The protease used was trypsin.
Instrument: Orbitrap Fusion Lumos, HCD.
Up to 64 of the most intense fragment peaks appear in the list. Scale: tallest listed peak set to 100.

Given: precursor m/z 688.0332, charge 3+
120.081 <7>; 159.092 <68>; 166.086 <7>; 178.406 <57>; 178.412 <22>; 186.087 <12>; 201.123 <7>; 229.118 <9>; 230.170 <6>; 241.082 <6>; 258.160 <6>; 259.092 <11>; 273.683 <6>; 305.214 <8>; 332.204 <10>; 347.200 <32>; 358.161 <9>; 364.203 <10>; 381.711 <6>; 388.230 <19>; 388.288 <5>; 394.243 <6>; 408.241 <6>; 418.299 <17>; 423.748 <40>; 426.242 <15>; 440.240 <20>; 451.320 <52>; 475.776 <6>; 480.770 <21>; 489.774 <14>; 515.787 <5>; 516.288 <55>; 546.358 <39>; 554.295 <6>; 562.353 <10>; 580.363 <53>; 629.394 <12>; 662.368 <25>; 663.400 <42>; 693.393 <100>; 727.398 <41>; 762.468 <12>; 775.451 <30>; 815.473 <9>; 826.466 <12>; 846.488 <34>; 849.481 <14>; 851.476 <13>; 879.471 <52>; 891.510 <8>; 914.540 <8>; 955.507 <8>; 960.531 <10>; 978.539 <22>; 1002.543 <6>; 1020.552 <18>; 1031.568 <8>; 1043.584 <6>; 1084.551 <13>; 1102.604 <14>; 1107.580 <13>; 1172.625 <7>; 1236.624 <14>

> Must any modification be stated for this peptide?
Yes, it bears a TMTpro tag on the N-terminus, oxidation on M3, oxidation on M9 and a TMTpro tag on K11.

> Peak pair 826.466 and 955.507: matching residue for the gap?
The gap equals 129.041 and corresponds to glutamate (E), which has a residue mass of 129.043.

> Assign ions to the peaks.
- y1 +K[+304.2071], 451.320
- y2 +E, 580.363
- y3 +M[+15.9949], 727.398
- y3^2, 364.203
- y4 +V, 826.466
- y5 +E, 955.507
- y6 +E, 1084.551
- b1 +[+304.2071]-L, 418.299
- b2 +Q, 546.358
- b3 +M[+15.9949], 693.393
- b4 +W, 879.471
- b5 +V, 978.539
- b6 +E, 1107.580
- b7 +E, 1236.624
- y2-H2O, 562.353
- y3-CH4SO, 663.400
- y3-CH4SO^2, 332.204
- y4-CH4SO, 762.468
- y5-CH4SO, 891.510
- y6-CH4SO, 1020.552
- b3-CH4SO, 629.394
- b4-CH4SO, 815.473
- b5-CH4SO, 914.540
- b5-H2O, 960.531
- b6-CH4SO, 1043.584
- b7-CH4SO, 1172.625
- a4, 851.476
- internal VE-CO, 201.123
- internal VE, 229.118
- internal EE-H2O, 241.082
- internal EE, 259.092
- internal VEE, 358.161
- W immonium, 159.092
- whole tag, 305.214

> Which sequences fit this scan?
[+304.2071]-LQM[+15.9949]WVEEVM[+15.9949]EK[+304.2071] (99%)

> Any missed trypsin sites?
Missed cleavages: none.

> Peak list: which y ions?
y1, y2, y3, y4, y5 and y6.